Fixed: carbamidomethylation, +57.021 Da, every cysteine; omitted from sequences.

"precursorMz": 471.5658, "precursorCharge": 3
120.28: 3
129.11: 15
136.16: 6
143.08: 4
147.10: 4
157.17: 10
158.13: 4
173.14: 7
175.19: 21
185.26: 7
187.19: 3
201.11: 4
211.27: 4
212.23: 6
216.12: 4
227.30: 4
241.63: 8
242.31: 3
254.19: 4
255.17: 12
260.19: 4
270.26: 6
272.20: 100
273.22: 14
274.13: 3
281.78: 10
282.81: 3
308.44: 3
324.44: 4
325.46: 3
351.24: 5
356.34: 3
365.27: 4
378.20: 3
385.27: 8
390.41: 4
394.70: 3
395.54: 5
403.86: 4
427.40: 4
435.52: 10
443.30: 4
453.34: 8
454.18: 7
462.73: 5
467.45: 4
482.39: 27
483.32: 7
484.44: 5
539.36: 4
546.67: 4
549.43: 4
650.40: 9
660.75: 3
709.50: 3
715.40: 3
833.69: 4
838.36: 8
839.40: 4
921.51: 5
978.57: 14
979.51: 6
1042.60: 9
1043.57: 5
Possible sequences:
  IS(+79.97)LADEVGLYPR: high
Modifications: phosphorylation on S2; Matched intensity: 47%; Bond coverage: 5 of 11; Neutral mass: 1411.676 Da
Fragment assignments: 136.16 (imm. Y), 157.17 (y1-18), 175.19 (y1), 254.19 (y2-18), 255.17 (y2-17), 272.20 (y2), 435.52 (y3), 482.39 (b5-98), 483.32 (b5-98 M+1), 650.40 (y11^2), 709.50 (b6), 978.57 (b9), 979.51 (b9 M+1)

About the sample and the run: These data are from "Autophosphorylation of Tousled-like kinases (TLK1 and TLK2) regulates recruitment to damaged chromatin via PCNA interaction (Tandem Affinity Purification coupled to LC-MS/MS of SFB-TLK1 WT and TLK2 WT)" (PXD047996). Material from Homo sapiens was analysed. MS/MS acquired on Orbitrap Fusion. Low-resolution MS/MS; allow 0.5 m/z on fragment masses.